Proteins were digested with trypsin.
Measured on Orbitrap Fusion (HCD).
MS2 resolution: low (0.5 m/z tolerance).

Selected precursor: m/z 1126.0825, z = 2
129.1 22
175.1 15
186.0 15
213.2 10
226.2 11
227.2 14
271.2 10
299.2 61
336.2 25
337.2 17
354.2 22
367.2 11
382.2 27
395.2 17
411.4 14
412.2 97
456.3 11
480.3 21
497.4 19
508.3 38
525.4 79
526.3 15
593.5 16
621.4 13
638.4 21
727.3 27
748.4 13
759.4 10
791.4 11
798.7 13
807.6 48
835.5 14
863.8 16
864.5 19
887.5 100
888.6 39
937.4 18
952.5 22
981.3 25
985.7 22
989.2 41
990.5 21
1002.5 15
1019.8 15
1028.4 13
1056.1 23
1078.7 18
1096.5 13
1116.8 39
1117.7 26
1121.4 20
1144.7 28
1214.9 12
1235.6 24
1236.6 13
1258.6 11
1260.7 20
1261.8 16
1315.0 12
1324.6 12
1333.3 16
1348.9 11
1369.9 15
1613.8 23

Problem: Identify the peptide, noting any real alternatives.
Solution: NALLLLPEEQQDPKQENGSK
Est. probability: 99%

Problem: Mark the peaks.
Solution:
y8 887.5
b4 412.2
b5 525.4
b3 299.2
y14(2+) 807.6
precursor-H2O(2+) 1116.8
y8 isotope 888.6
b5-NH3 508.3
y14 1613.8
y1-H2O 129.1
b6 638.4
b8 864.5
a5 497.4
b4-NH3 395.2
b5 isotope 526.3
y9 1002.5
b2 186.0
b6-NH3 621.4
y11 1258.6
a3 271.2

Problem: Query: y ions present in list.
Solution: y8, y9, y11 and y14.

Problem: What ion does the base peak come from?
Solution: The peak at m/z 887.5 belongs to y8, i.e. the last 8 residues (PKQENGSK), charge 1+.